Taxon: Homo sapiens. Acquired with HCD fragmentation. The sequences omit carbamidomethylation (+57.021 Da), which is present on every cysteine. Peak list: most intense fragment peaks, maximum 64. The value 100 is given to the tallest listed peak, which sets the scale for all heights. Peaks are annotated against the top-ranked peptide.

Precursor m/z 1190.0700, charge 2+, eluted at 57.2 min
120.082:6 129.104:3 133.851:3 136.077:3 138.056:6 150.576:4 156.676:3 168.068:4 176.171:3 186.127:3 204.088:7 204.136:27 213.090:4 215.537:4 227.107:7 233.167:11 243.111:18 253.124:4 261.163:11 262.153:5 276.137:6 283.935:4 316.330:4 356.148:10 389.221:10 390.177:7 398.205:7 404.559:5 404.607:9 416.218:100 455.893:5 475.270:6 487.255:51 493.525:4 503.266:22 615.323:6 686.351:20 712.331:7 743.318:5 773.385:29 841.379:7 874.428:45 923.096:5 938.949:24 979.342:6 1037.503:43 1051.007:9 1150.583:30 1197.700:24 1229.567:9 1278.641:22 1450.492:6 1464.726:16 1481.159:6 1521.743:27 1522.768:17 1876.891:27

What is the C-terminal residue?
That is lysine (K).

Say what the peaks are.
y2+ at 204.136, y4+ at 416.218, y5+ at 487.255, y7+ at 686.351, y8+ at 773.385, y9+ at 874.428, y10+ at 1037.503, y11+ at 1150.583, y12+ at 1278.641, y13+ at 1464.726, y14+ at 1521.743, y17+ at 1876.891, y17++ at 938.949, b2+ at 261.163, b3+ at 389.221, b4+ at 503.266, b10+ at 1229.567, y1-H2O+ at 129.104, y2-H2O+ at 186.127, y4-H2O+ at 398.205, b6-NH3+ at 712.331, b7-NH3+ at 841.379, a2+ at 233.167, a4+ at 475.270, int(PD) at 213.090, int(PE) at 227.107, int(QN) at 243.111, int(FQ) at 276.137, int(PEE) at 356.148, imm. F at 120.082, imm. Y at 136.077

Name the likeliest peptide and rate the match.
LFQNPEEGWQLYTSAQAPDGK
How sure: 99%
Could also be: none in contention

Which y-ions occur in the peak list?
y2, y4, y5, y7, y8, y9, y10, y11, y12, y13, y14 and y17.